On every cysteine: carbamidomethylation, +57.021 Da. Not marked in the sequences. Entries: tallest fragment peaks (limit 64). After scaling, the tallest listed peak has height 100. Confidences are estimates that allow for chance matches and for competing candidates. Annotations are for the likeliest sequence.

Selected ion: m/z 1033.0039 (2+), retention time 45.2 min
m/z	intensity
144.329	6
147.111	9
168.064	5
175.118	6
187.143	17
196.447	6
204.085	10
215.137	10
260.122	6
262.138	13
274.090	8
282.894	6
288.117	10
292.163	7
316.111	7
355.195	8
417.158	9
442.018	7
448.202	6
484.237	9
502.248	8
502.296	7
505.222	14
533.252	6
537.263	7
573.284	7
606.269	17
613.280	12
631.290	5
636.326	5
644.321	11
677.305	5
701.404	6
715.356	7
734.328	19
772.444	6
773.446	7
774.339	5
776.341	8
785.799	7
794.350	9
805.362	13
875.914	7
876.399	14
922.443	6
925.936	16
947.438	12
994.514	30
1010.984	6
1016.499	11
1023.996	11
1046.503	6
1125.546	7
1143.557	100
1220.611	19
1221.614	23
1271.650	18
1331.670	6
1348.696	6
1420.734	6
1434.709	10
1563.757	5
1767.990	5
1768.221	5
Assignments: 147.111 [y1], 187.143 [a2], 215.137 [b2], 262.138 [y2], 288.117 [TGE internal], 292.163 [YK internal], 316.111 [GEE internal], 355.195 [b4-H2O], 417.158 [TGEE internal], 448.202 [y4], 484.237 [b5-H2O], 502.248 [b5], 505.222 [y5], 606.269 [y6], 613.280 [b6-H2O], 631.290 [b6], 636.326 [y14++], 677.305 [y7], 734.328 [y8], 776.341 [b7-H2O], 794.350 [b7], 805.362 [y9], 876.399 [y10], 922.443 [b8], 925.936 [y19++], 947.438 [y11], 1023.996 [p-H2O++], 1046.503 [y12], 1125.546 [y13-H2O], 1143.557 [y13], 1271.650 [y14], 1331.670 [b13], 1434.709 [y15], 1563.757 [y16]
Sequence: TLTGEEYKPVAAAGATGGEDK (almost certain, 99%)
Modifications: none | Chemical formula: C88H141N23O34 | Calculated monoisotopic mass: 2064.0011 Da | Precursor error: -3.8 ppm | Intensity explained: 63% | Cleavages seen: 16 of 20 | Protein match: Bifunctional glutamate/proline--tRNA ligase (EPRS1, A0A671YUF6) | Protein positions: 1108-1128 | Order not shown by the fragments: T1-L2, T3-E5, G18-E19

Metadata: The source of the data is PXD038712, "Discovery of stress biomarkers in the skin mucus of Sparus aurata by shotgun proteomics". Organism(s): Sparus aurata. The proteins were cleaved with trypsin. The peptides were measured on Q Exactive.